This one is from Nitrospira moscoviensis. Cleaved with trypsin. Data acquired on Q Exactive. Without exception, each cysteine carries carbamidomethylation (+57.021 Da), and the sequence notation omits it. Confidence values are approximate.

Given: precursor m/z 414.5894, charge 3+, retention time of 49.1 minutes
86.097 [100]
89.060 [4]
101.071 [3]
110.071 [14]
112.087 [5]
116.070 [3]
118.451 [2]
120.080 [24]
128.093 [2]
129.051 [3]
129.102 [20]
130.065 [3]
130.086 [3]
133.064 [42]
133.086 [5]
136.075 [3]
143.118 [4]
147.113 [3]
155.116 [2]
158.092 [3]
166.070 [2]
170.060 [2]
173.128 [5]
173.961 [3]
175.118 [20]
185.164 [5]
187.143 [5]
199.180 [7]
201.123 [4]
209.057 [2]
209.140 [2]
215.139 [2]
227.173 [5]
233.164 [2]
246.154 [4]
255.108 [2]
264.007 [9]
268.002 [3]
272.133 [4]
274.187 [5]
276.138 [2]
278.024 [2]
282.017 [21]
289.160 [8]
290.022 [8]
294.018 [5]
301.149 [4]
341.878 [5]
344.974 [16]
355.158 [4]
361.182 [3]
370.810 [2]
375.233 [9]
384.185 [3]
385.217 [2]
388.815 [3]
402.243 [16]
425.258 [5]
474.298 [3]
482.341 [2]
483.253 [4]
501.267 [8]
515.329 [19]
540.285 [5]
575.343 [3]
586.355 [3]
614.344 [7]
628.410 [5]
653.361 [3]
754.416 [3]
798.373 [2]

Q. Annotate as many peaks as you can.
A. y(1) +R at 175.12 | y(2) +N at 289.16 | y(3) +I at 402.24 | y(4) +L at 515.33 | y(5) +I at 628.41 | b(3) +KGD at 301.15 | b(5) +TV at 501.27 | b(6) +L at 614.34 | y(1)-NH3 at 158.09 | y(2)-NH3 at 272.13 | y(3)-NH3 at 385.22 | b(4)-H2O at 384.19 | b(5)-H2O at 483.25 | a(6) at 586.36 | immonium L/I at 86.10 | immonium R-NH3 at 112.09

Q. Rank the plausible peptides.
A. KGDTVLILINR
Assignment confidence: 0.99
Other contenders: -

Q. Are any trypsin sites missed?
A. It contains 1, located after K1.

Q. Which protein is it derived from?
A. Putative periplasmic serine endoprotease DegP-like (NITMOv2_0222, A0A0K2G6R1), residues 471 to 481.

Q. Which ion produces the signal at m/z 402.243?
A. Assignment for m/z 402.243: y(3), i.e. the last 3 residues (INR), charge 1+.

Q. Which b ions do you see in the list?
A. b3, b5 and b6.